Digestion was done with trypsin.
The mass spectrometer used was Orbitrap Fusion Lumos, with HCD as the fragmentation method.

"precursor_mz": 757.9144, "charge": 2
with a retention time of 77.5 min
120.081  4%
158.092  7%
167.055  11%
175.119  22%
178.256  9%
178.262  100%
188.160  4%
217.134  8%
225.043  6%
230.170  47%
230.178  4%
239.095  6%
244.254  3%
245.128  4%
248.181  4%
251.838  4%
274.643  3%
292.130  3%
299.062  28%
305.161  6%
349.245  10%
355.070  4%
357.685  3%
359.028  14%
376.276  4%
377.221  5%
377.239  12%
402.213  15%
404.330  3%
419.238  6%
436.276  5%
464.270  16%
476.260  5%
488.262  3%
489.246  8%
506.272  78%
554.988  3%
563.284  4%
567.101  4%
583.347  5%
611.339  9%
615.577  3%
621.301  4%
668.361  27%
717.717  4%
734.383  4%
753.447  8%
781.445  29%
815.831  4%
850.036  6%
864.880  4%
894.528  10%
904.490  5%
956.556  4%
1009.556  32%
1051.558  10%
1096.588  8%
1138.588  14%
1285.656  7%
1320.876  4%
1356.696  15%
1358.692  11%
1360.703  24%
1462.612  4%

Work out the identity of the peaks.
y1 = 175.119; y3 = 419.238; y4 = 506.272; y5 = 621.301; y6 = 734.383; y8 = 904.490; y9 = 1051.558; y10 = 1138.588; b1 = 377.239; b2 = 464.270; b3 = 611.339; b4 = 668.361; b5 = 781.445; b6 = 894.528; b7 = 1009.556; b8 = 1096.588; y1-NH3 = 158.092; y2-NH3 = 305.161; y3-NH3 = 402.213; y4-H2O = 488.262; y4-NH3 = 489.246; a1 = 349.245; a2 = 436.276; a3 = 583.347; a5 = 753.447; int. PF-CO = 217.134; int. PF = 245.128; int. SFG = 292.130; immonium F = 120.081; tag ion = 230.170

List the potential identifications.
[+229.1629]-FSFGLLDSPFR (very high, 99%)